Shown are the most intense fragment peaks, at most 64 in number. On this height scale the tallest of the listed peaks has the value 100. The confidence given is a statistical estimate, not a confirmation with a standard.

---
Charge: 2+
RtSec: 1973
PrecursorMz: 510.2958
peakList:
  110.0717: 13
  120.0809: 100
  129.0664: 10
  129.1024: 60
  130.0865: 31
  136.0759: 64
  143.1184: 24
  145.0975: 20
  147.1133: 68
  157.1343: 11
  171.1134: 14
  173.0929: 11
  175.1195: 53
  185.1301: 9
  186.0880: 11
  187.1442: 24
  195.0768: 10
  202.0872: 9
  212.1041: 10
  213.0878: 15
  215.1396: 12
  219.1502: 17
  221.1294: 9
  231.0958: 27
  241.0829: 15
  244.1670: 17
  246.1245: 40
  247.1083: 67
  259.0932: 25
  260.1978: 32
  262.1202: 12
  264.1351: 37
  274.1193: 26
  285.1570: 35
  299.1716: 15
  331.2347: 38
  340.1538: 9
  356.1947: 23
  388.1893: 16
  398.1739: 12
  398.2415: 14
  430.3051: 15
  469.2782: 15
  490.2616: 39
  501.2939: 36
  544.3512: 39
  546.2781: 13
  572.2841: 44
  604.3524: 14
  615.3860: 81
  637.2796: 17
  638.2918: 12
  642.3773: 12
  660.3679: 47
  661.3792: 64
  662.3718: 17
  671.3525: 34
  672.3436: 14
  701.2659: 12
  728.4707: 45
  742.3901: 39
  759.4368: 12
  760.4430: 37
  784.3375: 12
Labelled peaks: 147.1133 is y1 | 260.1978 is y2 | 331.2347 is y3 | 430.3051 is y4 | 544.3512 is y5 | 615.3860 is y6 | 728.4707 is y7 | 129.1024 is y1-H2O | 130.0865 is y1-NH3 | 274.1193 is b2-H2O | 388.1893 is b3-NH3 | 572.2841 is b5-H2O | 671.3525 is b6-H2O | 672.3436 is b6-NH3 | 742.3901 is b7-H2O | 264.1351 is a2 | 501.2939 is prec-H2O++ | 285.1570 is int ANV | 299.1716 is int LAN | 356.1947 is int ANVA | 398.2415 is int LANV | 136.0759 is imm. Y
Top candidate: QYLANVALK (prob. 99%)
Mods: none | Chemical formula: C47H78N12O13 | Error: -4.0 ppm | Bond coverage: 7 of 8 | Precursor neutral mass: 1018.577 Da | Order taken from the database: Q1-Y2

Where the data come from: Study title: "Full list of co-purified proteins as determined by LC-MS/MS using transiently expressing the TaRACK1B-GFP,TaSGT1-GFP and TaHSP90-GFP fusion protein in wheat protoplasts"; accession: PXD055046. The sample comes from Triticum aestivum. GFP-tagged wheat proteins TaRACK1B, TaSGT1 and TaHSP90 were transiently expressed in wheat protoplasts and immunoprecipitated to identify their co-purifying interacting proteins by LC-MS/MS. Each run holds the pull-down of one bait protein. Protoplasts harvested 16 h after transfection, lysed, immunoprecipitated on beads, glycine elution; SDS lysis, overnight trypsin digestion, C18 desalting; nanoLC (Easy nLC) Q Exactive LC-MS/MS, data-dependent acquisition. Recorded for this sample: material: protoplasts; genotype: transient expression of TaSGT1-GFP; treatment: bait TaSGT1-GFP; time: 16 h after transfection; extract: immunoprecipitation eluate. Enzyme used for proteolysis: trypsin. Fragmentation technique: HCD.